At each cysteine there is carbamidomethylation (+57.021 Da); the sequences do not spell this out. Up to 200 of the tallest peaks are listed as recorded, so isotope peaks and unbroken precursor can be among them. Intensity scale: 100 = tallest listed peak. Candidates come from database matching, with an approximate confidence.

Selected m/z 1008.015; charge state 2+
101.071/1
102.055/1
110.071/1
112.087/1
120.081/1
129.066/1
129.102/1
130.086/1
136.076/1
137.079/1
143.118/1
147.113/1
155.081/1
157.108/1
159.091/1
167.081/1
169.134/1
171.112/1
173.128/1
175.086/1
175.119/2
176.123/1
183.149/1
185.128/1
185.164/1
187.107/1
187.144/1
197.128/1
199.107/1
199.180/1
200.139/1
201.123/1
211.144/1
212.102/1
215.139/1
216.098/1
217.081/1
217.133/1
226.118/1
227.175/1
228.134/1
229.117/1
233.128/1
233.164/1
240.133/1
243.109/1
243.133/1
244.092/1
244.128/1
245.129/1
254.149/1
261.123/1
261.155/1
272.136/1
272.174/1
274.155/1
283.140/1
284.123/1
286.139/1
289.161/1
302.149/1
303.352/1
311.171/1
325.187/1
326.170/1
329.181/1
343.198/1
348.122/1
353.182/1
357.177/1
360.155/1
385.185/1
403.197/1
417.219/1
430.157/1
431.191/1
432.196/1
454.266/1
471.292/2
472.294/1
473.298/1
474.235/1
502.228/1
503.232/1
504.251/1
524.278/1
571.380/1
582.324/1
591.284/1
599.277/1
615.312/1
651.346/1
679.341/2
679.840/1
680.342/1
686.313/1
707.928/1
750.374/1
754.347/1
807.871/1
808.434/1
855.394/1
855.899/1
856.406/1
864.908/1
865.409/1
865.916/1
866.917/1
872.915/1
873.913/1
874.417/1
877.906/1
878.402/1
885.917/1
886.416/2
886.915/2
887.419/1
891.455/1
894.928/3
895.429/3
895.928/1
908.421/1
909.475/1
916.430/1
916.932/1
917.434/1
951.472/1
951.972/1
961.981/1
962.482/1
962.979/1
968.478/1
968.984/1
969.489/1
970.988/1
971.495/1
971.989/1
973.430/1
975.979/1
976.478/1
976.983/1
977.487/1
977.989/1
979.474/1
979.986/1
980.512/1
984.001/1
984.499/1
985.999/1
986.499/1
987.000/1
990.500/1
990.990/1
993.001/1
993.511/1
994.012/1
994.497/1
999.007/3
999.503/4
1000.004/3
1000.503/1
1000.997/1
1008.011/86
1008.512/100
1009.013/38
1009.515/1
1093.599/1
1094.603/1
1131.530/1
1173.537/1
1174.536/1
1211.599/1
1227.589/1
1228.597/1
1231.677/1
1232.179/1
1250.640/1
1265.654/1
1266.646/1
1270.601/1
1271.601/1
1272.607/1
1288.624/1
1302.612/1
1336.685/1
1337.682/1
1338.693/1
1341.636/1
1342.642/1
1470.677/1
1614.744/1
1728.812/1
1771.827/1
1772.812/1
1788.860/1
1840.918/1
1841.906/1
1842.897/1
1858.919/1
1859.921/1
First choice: LIPGFEAPSILTYSSQNR with a sodium ion in place of a proton (+21.982 Da); the site is not settled
Reliability: high
Other possibilities: none found
Interpreted peaks:
| m/z | ion |
|---|---|
| 175.12 | y1 +R |
| 289.16 | y2 +N |
| 417.22 | y3 +Q |
| 504.25 | y4 +S |
| 591.28 | y5 +S |
| 754.35 | y6 +Y |
| 855.39 | y7 +T |
| 968.48 | y8 +L |
| 1265.65 | y11 +PSI |
| 1336.69 | y12 +A |
| 1788.86 | y16 |
| 894.93 | y16(2+) |
| 951.47 | y17(2+) +I |
| 227.18 | b2 +LI |
| 679.34 | b6 |
| 750.37 | b7 +A |
| 1840.92 | b17 |
| 157.11 | y1-H2O |
| 272.14 | y2-NH3 |
| 1470.68 | y13-NH3 |
| 1771.83 | y16-NH3 |
| 885.92 | y16-H2O(2+) |
| 886.42 | y16-NH3(2+) |
| 199.18 | a2 |
| 651.35 | a6 |
| 999.01 | precursor-H2O(2+) |
| 999.50 | precursor-NH3(2+) |
| 1008.01 | precursor(2+) |
| 155.08 | PG internal |
| 173.13 | SI-CO internal |
| 183.15 | IP-CO internal |
| 187.14 | LT-CO internal |
| 197.13 | LT-H2O internal |
| 201.12 | SI internal |
| 211.14 | IP internal |
| 215.14 | LT internal |
| 216.10 | SQ internal |
| 243.11 | QN internal |
| 302.15 | PGF internal |
| 101.07 | imm. Q |
| 112.09 | imm. R-NH3 |
| 120.08 | imm. F |
| 136.08 | imm. Y |
| 137.08 | imm. Y+i |
| 176.12 | y1+i |
| 680.34 | b6+i |
| 886.92 | y16-NH3(2+)+i |
| 887.42 | y16-NH3(2+)+2i |
| 895.43 | y16(2+)+i |
| 895.93 | y16(2+)+2i |
| 951.97 | y17(2+)+i |
| 969.49 | y8+i |
| 1000.00 | precursor-NH3(2+)+i |
| 1000.50 | precursor-NH3(2+)+2i |
| 1001.00 | precursor-NH3(2+)+3i |
| 1008.51 | precursor(2+)+i |
| 1009.01 | precursor(2+)+2i |
| 1009.52 | precursor(2+)+3i |
| 1337.68 | y12+i |
| 1338.69 | y12+2i |
| 1841.91 | b17+i |
| 1842.90 | b17+2i |

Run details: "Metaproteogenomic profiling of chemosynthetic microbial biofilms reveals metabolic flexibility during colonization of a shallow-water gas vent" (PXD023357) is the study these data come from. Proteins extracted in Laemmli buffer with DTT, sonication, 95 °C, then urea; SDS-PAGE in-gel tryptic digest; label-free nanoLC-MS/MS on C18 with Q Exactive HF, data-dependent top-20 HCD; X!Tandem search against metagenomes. Conditions of this sample: organism: microbial mat metagenome (Epsilon- and Gammaproteobacteria); material: filamentous microbial biofilm; setting: shallow-water marine gas vent, about 3 m depth; extract: total protein, Laemmli buffer and urea, in-gel trypsin digest; method: label-free nanoLC-MS/MS, C18, Q Exactive HF, data-dependent acquisition. Proteolytic enzyme: trypsin.